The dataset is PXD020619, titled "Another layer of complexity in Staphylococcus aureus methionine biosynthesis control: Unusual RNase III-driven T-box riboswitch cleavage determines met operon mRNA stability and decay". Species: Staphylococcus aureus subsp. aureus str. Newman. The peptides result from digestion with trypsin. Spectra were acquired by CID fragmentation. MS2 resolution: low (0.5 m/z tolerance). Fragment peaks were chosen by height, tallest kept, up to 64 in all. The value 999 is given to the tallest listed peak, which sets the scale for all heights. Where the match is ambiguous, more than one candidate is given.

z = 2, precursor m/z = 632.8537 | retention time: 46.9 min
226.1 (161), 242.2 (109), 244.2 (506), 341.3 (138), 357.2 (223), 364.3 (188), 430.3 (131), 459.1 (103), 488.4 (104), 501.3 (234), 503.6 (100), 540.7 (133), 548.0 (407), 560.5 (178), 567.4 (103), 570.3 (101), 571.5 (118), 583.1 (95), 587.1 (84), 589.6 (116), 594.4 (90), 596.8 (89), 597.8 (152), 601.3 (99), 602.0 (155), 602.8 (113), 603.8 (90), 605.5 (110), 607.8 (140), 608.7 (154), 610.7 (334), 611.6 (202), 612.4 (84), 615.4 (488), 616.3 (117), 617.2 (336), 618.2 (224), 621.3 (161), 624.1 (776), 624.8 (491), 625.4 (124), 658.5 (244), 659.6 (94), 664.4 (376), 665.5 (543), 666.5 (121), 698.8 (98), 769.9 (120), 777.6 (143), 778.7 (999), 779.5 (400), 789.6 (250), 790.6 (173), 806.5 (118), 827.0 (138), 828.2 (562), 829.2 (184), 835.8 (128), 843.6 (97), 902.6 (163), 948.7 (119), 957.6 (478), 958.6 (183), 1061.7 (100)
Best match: (cam)-LHNENAVLIGK, moderate; or LH(cam)NENAVLIGK, very weak
Species: Staphylococcus aureus
Labelled peaks (first sequence): 624.1: prec-H2O++; 665.5: b5; 624.8: prec-NH3++; 957.6: y9; 548.0: y10++; 958.6: y9 iso1; 430.3: y4; 666.5: b5 iso1; 1061.7: b9; 843.6: y8